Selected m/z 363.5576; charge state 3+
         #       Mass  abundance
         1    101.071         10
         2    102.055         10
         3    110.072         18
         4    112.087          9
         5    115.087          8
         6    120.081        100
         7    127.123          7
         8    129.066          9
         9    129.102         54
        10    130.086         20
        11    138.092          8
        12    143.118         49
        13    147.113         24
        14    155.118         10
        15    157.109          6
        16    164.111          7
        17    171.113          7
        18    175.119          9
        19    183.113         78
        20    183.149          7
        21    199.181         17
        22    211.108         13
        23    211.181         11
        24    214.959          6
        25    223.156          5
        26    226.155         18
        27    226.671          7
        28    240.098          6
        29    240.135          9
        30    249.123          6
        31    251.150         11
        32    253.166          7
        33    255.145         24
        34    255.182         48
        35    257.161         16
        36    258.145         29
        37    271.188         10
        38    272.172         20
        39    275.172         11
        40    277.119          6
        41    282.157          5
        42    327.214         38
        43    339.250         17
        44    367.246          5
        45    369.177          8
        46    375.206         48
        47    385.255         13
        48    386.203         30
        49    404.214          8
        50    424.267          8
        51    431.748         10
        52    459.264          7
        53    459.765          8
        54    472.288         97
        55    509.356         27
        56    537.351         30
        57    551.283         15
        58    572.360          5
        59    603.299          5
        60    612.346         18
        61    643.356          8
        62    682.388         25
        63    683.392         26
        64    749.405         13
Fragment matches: y1+ +K 147.11, y5+ 612.35, y6+ +H 749.41, y6++ 375.21, y7++ +L 431.75, y1-H2O+ 129.10, y1-NH3+ 130.09, a2+ 199.18, imm Q 101.07, imm H 110.07
Candidates, best first:
1. LLLHLH[+15.9949]QAK	25%
2. LLLHLH[+15.9949]AQK	10%
Two adjacent residues could be the other way round.

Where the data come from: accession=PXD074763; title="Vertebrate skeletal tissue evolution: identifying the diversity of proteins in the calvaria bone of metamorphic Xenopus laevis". The material is from Xenopus laevis. Sample details: material: calvaria bone (frontoparietal); time: stage NF60 (metamorphic tadpole). The digesting enzyme was trypsin. Setup: Q Exactive HF-X, HCD.